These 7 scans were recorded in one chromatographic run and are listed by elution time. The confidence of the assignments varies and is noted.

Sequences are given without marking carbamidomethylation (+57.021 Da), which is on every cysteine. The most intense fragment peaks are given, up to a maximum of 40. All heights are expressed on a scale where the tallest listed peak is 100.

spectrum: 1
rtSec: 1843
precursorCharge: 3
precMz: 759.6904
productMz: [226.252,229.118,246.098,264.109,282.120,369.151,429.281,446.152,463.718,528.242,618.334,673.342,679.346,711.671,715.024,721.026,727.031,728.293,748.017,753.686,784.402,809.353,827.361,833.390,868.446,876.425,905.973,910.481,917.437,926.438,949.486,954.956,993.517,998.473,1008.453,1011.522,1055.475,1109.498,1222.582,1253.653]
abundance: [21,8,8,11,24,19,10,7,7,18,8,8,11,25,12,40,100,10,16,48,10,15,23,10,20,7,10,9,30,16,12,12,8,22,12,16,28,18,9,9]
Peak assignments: 429.28 = y4 | 1008.45 = y9 | 1109.50 = y10 | 1222.58 = y11 | 954.96 = y19 2+ | 998.47 = y20 2+ | 711.67 = y21 3+ | 282.12 = b3 | 369.15 = b4 | 728.29 = b9 | 827.36 = b10 | 926.44 = b11 | 463.72 = b11 2+ | 1055.48 = b12 | 528.24 = b12 2+ | 910.48 = y9-H3PO4 | 1011.52 = y10-H3PO4 | 1253.65 = y12-H3PO4 | 917.44 = y18-H2O 2+ | 905.97 = y19-H3PO4 2+ | 949.49 = y20-H3PO4 2+ | 809.35 = b10-H2O | 727.03 = precursor-H3PO4 3+ | 753.69 = precursor-H2O 3+ | 229.12 = int. VE
Proposed peptides:
* GSHSGTGGSVVELTSTS(ph)SHGPKK, probability 0.40
* GSHSGTGGSVVELTSTSS(ph)HGPKK, probability 0.35
* GSHSGTGGSVVELTST(ph)SSHGPKK, probability 0.10
* GSHSGTGGSVVELTS(ph)TSSHGPKK, probability 0.05
Same sequence; the site is what is uncertain.
Precursor neutral mass: 2276.049 Da

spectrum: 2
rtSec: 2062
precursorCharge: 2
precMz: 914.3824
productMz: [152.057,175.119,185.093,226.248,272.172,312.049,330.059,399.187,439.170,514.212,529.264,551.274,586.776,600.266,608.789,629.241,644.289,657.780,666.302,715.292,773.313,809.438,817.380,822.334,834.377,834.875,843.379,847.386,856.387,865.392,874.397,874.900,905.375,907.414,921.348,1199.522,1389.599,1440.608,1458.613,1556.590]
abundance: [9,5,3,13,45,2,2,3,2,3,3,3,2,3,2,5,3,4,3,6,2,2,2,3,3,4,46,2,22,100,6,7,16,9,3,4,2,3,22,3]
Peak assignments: 175.12 = y1 | 272.17 = y2 | 439.17 = y3 | 907.41 = y7 | 1199.52 = y9 | 600.27 = y9 2+ | 657.78 = y10 2+ | 715.29 = y11 2+ | 822.33 = y13 2+ | 185.09 = b2 | 399.19 = b4 | 514.21 = b5 | 629.24 = b6 | 921.35 = b8 | 1389.60 = b12 | 1556.59 = b13 | 809.44 = y7-H3PO4 | 551.27 = y9-H3PO4 2+ | 608.79 = y10-H3PO4 2+ | 666.30 = y11-H3PO4 2+ | 1458.61 = b13-H3PO4 | 865.39 = precursor-H3PO4 2+ | 905.38 = precursor-H2O 2+
Proposed peptides:
* SPVDDDYEPNRTS(ph)PR, probability 0.99
Molecular formula: C72H111N22O32P | Error: +1.6 ppm | Precursor neutral mass: 1826.750 Da

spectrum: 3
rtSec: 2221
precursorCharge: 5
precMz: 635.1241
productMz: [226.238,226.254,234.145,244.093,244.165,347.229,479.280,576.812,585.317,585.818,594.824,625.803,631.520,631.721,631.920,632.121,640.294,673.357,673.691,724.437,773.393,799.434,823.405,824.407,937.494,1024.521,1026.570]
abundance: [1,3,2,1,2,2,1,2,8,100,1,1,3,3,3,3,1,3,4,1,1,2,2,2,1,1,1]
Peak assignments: 234.15 = y2 | 724.44 = y7 | 673.36 = y20 3+ | 773.39 = y23 3+ | 640.29 = b6-H2O | 631.52 = precursor-H2O 5+ | 631.72 = precursor-NH3 5+ | 631.92 = precursor-NH3 5+ isotope | 632.12 = precursor-NH3 5+ 2nd isotope | 673.69 = y20 3+ isotope
Proposed peptides:
* EAAKEEPVDNAPAKPAPSGPPRGT(ph)PPAKPSK, probability 0.45
* EAAKEEPVDNAPAKPAPS(ph)GPPRGTPPAKPSK, probability 0.15
* anything else, probability 0.40
Same sequence; the site is what is uncertain.
Precursor neutral mass: 3170.584 Da

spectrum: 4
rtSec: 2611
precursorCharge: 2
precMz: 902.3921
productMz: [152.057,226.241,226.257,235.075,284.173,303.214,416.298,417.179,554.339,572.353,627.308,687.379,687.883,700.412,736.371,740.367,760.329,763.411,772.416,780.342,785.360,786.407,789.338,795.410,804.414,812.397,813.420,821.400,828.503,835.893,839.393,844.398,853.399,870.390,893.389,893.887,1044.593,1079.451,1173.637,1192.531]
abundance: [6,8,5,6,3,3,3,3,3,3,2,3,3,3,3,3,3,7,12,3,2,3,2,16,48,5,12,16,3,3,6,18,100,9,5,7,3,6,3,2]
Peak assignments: 303.21 = y2 | 416.30 = y3 | 785.36 = y12 2+ | 235.08 = b2 | 572.35 = y5-H3PO4 | 700.41 = y6-H3PO4 | 828.50 = y7-H3PO4 | 736.37 = y12-H3PO4 2+ | 417.18 = b4-H3PO4 | 780.34 = b13-H3PO4 2+ | 853.40 = precursor-H3PO4 2+ | 870.39 = precursor-CH4SO 2+ | 893.39 = precursor-H2O 2+ | 893.89 = precursor-NH3 2+
Proposed peptides:
* M(ox)SS(ph)IESFKQSS(ph)LRK, probability 0.40
* M(ox)SS(ph)IESFKQS(ph)SLRK, probability 0.35
* M(ox)SSIES(ph)FKQSS(ph)LRK, probability 0.10
* M(ox)SSIES(ph)FKQS(ph)SLRK, probability 0.10
Same sequence; the site is what is uncertain.
Precursor neutral mass: 1802.770 Da

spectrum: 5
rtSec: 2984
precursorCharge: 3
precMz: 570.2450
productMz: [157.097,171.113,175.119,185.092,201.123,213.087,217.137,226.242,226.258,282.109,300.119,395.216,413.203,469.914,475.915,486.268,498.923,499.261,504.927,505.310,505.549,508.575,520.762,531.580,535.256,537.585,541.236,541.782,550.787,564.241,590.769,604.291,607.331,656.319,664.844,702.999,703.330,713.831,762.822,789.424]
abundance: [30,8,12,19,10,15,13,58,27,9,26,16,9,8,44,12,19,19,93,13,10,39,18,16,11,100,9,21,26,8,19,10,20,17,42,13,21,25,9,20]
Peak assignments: 175.12 = y1 | 505.31 = y4 | 762.82 = y13 2+ | 541.24 = y14 3+ | 185.09 = b2 | 300.12 = b3 | 413.20 = b4 | 789.42 = y8-H3PO4 | 395.22 = y8-H3PO4 2+ | 535.26 = y10-H3PO4 2+ | 656.32 = y12-H3PO4 2+ | 713.83 = y13-H3PO4 2+ | 282.11 = b3-H2O | 157.10 = a2 | 537.59 = precursor-H3PO4 3+ | 564.24 = precursor-H2O 3+
Proposed peptides:
* SPDLES(ph)IGS(ph)GTTTKR, probability 0.70
* SPDLES(ph)IGSGT(ph)TTKR, probability 0.25
Same sequence; the site is what is uncertain.
Precursor neutral mass: 1707.713 Da

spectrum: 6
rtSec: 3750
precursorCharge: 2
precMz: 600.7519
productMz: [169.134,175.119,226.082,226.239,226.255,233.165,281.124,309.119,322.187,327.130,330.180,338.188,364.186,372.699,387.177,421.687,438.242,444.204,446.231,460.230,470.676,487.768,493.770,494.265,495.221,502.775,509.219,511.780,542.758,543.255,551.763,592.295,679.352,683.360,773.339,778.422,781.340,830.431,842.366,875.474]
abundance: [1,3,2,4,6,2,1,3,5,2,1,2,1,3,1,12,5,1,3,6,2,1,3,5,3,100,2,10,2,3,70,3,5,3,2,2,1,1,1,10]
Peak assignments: 175.12 = y1 | 322.19 = y2 | 773.34 = y5 | 387.18 = y5 2+ | 470.68 = y6 2+ | 338.19 = y5-H3PO4 2+ | 842.37 = y6-H3PO4 | 421.69 = y6-H3PO4 2+ | 495.22 = y7-H3PO4 2+ | 330.18 = b3-H3PO4 | 781.34 = b6-H3PO4 | 233.17 = a2 | 551.76 = precursor-H3PO4 2+
Proposed peptides:
* IFS(ph)QRS(ph)FR, probability 0.99
Molecular formula: C47H75N15O18P2 | Error: +0.2 ppm | Precursor neutral mass: 1199.489 Da

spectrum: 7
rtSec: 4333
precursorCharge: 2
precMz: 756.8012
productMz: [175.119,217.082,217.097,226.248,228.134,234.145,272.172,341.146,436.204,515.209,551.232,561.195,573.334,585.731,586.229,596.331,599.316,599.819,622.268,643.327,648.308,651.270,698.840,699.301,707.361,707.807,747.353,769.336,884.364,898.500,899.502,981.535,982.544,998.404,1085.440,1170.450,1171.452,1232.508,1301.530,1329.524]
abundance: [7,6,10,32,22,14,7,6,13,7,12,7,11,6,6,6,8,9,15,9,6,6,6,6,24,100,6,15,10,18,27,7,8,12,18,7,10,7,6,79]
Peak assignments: 234.15 = y2 | 436.20 = y4 | 551.23 = y5 | 622.27 = y6 | 769.34 = y7 | 884.36 = y8 | 998.40 = y9 | 1085.44 = y10 | 1232.51 = y11 | 1301.53 = y12-H3PO4 | 651.27 = y12-H3PO4 2+ | 707.81 = precursor-H3PO4 2+
Proposed peptides:
* IS(ph)FSNDFADSDSK, probability 0.99
Molecular formula: C61H90N15O28P | Error: +4.0 ppm | Precursor neutral mass: 1511.588 Da

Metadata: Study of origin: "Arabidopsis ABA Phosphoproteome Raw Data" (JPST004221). Source species: Arabidopsis thaliana. Phosphopeptides enriched by HAMMOC (hydroxy acid-modified metal oxide chromatography); label-free quantification by data-dependent acquisition on a Q Exactive. Conditions of this sample: strain: Col-0; genotype: wild type; material: root; treatment: abscisic acid (ABA); dose: 50 µM; time: 0 min; extract: phosphopeptide enrichment (HAMMOC). Digestion enzyme: trypsin. Precursors were fragmented using HCD; instrument: Q Exactive.